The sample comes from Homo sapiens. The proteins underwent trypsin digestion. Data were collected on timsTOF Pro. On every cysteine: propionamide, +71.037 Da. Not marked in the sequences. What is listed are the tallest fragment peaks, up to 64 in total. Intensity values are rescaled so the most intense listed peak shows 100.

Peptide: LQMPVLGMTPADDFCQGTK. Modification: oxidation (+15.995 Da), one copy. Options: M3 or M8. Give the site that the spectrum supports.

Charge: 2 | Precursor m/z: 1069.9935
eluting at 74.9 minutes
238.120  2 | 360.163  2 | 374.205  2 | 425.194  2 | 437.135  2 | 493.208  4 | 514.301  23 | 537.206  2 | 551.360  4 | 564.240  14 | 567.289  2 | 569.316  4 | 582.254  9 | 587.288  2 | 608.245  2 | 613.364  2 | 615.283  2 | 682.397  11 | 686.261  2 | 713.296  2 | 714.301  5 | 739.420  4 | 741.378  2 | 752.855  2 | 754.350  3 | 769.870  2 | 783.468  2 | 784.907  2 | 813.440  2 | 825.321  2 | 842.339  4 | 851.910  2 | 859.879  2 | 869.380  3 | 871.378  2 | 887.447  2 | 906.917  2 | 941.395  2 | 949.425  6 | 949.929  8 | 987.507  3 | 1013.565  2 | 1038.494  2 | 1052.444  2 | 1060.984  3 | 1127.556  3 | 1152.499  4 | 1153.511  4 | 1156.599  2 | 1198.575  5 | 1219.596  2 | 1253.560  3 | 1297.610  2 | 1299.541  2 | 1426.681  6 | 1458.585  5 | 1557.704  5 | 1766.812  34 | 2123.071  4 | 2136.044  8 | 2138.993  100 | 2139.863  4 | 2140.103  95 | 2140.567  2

ion(s): b6 at 682.397, b7 at 739.420 and y16 at 1766.812 | fits: M8 | does not fit: M3. Assigned site M8: LQMPVLGM[Oxidation]TPADDFCQGTK.

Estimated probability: 99%
Annotation: b5 at 569.316 | b6 at 682.397 | b7 at 739.420 | y6 at 754.350 | y7 at 869.380 | y17++ at 949.425 | y17++ isotope at 949.929 | b9 at 987.507 | precursor-H2O++ at 1060.984 | y10 at 1152.499 | y10 isotope at 1153.511 | y11 at 1253.560 | y16 at 1766.812 | precursor at 2138.993